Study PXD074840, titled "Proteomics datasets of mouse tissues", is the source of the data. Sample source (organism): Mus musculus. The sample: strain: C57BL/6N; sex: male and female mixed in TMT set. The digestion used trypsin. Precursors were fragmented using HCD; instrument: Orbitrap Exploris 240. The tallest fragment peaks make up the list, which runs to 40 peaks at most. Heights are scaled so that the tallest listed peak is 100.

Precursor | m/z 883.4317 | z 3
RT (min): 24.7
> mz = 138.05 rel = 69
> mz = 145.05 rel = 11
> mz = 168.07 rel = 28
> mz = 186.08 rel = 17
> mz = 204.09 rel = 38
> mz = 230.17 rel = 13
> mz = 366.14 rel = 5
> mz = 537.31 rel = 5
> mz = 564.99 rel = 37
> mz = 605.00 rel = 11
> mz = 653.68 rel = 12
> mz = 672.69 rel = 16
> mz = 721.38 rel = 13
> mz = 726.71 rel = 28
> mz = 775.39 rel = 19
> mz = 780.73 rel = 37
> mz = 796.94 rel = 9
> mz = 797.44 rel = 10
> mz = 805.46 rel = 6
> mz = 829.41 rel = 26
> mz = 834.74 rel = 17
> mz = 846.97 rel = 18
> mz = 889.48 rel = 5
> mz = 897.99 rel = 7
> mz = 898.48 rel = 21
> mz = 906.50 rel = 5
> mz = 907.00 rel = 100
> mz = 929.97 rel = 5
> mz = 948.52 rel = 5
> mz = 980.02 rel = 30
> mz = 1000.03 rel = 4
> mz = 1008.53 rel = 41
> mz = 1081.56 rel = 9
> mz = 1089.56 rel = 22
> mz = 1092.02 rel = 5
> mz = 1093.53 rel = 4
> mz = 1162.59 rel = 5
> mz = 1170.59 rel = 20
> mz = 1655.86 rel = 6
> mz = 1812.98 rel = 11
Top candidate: unidentified
Neutral mass: 2647.273 Da